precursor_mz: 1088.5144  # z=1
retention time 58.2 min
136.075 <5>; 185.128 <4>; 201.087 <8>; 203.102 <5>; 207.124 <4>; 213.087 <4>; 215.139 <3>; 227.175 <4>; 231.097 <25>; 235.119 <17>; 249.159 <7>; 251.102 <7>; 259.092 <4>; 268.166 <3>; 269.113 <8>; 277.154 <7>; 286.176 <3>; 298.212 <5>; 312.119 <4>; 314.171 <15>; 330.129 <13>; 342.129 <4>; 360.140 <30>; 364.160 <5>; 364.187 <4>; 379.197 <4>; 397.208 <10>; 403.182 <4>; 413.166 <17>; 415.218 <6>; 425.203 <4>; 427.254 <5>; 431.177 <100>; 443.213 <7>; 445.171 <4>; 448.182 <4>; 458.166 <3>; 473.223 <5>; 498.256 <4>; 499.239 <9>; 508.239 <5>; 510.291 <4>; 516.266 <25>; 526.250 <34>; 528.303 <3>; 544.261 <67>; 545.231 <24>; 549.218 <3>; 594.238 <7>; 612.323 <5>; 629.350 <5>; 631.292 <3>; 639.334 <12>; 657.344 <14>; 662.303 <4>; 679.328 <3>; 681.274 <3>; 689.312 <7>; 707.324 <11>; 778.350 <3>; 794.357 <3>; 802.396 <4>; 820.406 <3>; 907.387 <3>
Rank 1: TEEAIIYSY
ID confidence: almost certain, 99%
Modifications: none
Precursor mass error: -0.2 ppm
Cleavages seen: 6 of 8
From protein: Serine palmitoyltransferase 1 (SPTLC1, O15269)
Residues: 158-166
Organism: Homo sapiens
Neutral mass: 1087.507 Da
Residues the ladder does not order: T1-E2, S8-Y9
Fragment ions:
  136.075 Y immonium
  185.128 internal AI
  201.087 internal EA
  203.102 a2
  227.175 internal II
  231.097 b2
  249.159 internal IY-CO
  251.102 y2-H2O
  259.092 internal EE
  269.113 y2
  277.154 internal IY
  298.212 internal AII
  312.119 internal EEA-H2O
  314.171 internal EAI
  330.129 internal EEA
  360.140 b3
  364.187 internal IYS
  403.182 a4
  413.166 b4-H2O
  427.254 internal EAII
  431.177 b4
  443.213 internal EEAI
  516.266 a5
  526.250 b5-H2O
  544.261 b5
  629.350 a6
  639.334 b6-H2O
  657.344 b6
  802.396 b7-H2O
  820.406 b7

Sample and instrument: Organism: Homo sapiens. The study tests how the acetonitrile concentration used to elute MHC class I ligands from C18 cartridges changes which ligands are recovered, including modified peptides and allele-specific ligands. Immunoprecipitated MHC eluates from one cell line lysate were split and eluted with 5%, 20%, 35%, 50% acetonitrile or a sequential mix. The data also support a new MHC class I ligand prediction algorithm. Conditions of this sample: strain: LP-1; material: cell line MHC class I immunopeptides; extract: sequential acetonitrile elution (mix). Was there a digestion step? No, the peptides were measured without protease treatment. The instrument was Q Exactive, and the fragmentation method was HCD.